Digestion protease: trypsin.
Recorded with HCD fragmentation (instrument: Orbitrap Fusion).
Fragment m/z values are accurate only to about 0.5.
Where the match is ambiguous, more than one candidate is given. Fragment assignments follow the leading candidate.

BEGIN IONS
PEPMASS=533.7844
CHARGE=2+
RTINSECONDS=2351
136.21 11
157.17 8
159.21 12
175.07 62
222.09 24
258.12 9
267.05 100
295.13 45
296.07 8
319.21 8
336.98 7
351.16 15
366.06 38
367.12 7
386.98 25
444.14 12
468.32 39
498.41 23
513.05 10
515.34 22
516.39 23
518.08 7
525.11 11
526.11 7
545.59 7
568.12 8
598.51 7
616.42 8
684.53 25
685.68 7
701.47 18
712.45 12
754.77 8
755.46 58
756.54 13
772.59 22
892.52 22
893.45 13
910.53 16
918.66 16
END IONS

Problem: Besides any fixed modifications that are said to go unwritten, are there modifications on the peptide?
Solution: No.

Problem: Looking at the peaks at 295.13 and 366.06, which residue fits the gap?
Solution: The residue matching the gap of 70.93 is alanine (A), residue mass 71.04.

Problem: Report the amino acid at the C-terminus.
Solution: Residue: arginine (R).

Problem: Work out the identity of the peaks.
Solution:
- 175.07: y1
- 444.14: y3
- 515.34: y4
- 258.12: y4^2
- 701.47: y5
- 351.16: y5^2
- 772.59: y6
- 386.98: y6^2
- 468.32: y7^2
- 295.13: b2
- 366.06: b3
- 892.52: b7
- 157.17: y1-18
- 498.41: y4-17
- 755.46: y6-17
- 267.05: a2
- 525.11: parent-18^2
- 136.21: Imm-Y
- 159.21: Imm-W
- 367.12: b3 13C
- 756.54: y6-17 13C
- 893.45: b7 13C

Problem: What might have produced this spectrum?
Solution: MYAWAIRR (prob. 99%)

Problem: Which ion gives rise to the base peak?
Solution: Peak m/z 267.05 -> a2: the first 2 residues (MY), charge 1+, minus CO.

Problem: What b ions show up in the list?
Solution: b2, b3 and b7.

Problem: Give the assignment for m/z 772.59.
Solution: m/z 772.59 is y6: the last 6 residues (AWAIRR), charge 1+.